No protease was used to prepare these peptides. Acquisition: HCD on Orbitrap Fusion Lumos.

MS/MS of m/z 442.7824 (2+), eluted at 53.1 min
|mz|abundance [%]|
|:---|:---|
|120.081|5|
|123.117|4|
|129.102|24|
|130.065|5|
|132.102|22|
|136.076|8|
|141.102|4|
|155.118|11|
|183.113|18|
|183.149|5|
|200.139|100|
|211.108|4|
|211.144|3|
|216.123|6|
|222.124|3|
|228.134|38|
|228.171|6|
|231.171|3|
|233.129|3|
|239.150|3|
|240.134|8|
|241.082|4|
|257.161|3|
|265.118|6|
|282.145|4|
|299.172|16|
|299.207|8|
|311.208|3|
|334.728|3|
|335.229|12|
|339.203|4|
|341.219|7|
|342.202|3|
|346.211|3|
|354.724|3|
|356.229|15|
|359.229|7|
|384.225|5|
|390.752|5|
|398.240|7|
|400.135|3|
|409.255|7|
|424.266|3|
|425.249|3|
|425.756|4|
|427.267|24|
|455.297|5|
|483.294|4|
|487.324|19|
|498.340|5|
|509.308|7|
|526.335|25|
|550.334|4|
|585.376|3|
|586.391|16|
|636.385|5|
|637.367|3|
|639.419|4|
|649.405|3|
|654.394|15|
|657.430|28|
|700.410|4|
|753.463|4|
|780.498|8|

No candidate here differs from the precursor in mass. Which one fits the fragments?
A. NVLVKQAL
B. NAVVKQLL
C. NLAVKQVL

C fits best. Matched b and y ions per candidate: 2 for A, 3 for B and 12 for C.

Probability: 0.99
Explained peaks: [(132.102, "y1"), (231.171, "y2"), (359.229, "y3"), (487.324, "y4"), (586.391, "y5"), (657.430, "y6"), (228.134, "b2"), (299.172, "b3"), (398.240, "b4"), (526.335, "b5"), (654.394, "b6"), (753.463, "b7"), (341.219, "y3-H2O"), (342.202, "y3-NH3"), (211.108, "b2-NH3"), (282.145, "b3-NH3"), (509.308, "b5-NH3"), (636.385, "b6-H2O"), (637.367, "b6-NH3"), (200.139, "a2"), (498.340, "a5"), (228.171, "internal VK"), (257.161, "internal KQ"), (299.207, "internal AVK"), (356.229, "internal VKQ"), (427.267, "internal AVKQ"), (455.297, "internal VKQV")]